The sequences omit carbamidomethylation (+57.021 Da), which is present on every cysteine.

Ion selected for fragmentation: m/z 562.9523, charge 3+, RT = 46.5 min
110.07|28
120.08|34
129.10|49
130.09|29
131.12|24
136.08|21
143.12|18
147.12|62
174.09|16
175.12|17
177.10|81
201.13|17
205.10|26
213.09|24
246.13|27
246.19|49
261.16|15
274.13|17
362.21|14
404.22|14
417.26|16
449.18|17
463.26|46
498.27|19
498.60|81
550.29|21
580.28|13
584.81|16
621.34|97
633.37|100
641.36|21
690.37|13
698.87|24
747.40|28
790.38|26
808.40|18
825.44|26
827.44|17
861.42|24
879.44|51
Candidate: NSTGDIGYAHITFYK (confidence 60%)
Labelled peaks: 147.12 [y1], 550.29 [y9++], 130.09 [y1-NH3], 174.09 [a2], 110.07 [immonium H], 120.08 [immonium F], 136.08 [immonium Y]

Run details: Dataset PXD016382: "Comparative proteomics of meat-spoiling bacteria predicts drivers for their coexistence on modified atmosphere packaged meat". Recorded for this sample: material: bacterial cells; medium: meat simulation medium; time: exponential growth phase. The protease used was trypsin. Tandem mass spectra were obtained on Q Exactive HF-X by means of HCD fragmentation.